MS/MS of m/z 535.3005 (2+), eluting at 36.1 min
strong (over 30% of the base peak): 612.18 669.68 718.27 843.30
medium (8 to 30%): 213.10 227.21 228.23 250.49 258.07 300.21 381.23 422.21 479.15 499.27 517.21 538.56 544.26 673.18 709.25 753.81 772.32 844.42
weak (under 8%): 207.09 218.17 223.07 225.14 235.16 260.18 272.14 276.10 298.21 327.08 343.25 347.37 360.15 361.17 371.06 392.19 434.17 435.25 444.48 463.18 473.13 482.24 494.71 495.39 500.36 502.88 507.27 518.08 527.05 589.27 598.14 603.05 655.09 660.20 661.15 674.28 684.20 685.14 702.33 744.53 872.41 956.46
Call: LIAVEYYAK, 99%
PTMs: none
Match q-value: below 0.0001
Peaks accounted for:
  218.17 y2
  381.23 y3
  544.26 y4
  673.18 y5
  772.32 y6
  843.30 y7
  422.21 y7^2
  956.46 y8
  479.15 y8^2
  227.21 b2
  298.21 b3
  674.28 y5 iso1
  844.42 y7 iso1

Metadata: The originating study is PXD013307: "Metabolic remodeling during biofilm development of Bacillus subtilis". Sample species: Bacillus subtilis subsp. subtilis NCIB 3610 = ATCC 6051 = DSM 10. Conditions of this sample: strain: NCIB 3610; material: pellicle biofilm cells; time: 32 h. The proteins were cleaved with trypsin. Peptides were fragmented with HCD. Fragment masses are of low resolution, good to about 0.5 m/z.